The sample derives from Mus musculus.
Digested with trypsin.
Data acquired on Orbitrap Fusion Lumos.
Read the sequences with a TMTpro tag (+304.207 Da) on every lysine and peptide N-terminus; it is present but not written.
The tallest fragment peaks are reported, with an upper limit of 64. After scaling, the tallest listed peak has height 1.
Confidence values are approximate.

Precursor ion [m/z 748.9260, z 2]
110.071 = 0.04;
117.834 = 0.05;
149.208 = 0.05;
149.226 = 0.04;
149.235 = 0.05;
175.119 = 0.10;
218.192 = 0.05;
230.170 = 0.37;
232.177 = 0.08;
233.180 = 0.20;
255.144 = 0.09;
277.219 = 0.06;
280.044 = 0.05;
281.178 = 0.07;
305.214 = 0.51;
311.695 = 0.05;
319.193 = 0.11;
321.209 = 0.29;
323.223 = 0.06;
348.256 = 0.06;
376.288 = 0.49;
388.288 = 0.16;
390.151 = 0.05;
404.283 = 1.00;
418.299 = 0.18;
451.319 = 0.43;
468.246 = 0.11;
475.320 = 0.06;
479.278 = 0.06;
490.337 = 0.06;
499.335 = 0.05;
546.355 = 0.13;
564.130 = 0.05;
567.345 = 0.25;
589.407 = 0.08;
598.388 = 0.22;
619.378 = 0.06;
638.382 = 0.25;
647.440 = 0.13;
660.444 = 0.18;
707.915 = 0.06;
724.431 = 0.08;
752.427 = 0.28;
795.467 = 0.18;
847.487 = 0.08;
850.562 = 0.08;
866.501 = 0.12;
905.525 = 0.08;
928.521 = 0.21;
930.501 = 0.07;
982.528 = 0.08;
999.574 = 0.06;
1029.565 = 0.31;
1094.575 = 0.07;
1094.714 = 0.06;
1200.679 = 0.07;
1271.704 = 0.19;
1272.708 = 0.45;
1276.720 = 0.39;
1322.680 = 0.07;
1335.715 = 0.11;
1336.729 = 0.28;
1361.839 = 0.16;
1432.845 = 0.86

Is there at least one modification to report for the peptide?
Yep: oxidation on M5.

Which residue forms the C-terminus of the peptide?
Lysine [K].

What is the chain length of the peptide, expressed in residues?
It contains 7 residues.

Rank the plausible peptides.
VYANM[+15.9949]FK
Confidence in the match: confident

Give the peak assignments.
404.283: b1
305.214: whole tag
376.288: a1
451.319: y1
1029.565: y6-CH4SO
752.427: b4
567.345: b2
638.382: b3
598.388: y2
795.467: y4-CH4SO
866.501: y5-CH4SO
724.431: a4
982.528: b6-CH4SO
930.501: y5

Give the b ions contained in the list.
b1, b2, b3 and b4.

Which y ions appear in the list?
y1, y2 and y5.

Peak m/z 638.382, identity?
The ion b3 accounts for m/z 638.382: the first 3 residues (VYA), charge 1+.

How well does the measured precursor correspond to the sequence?
Against the calculated m/z of 748.9250, the error is +1.4 ppm.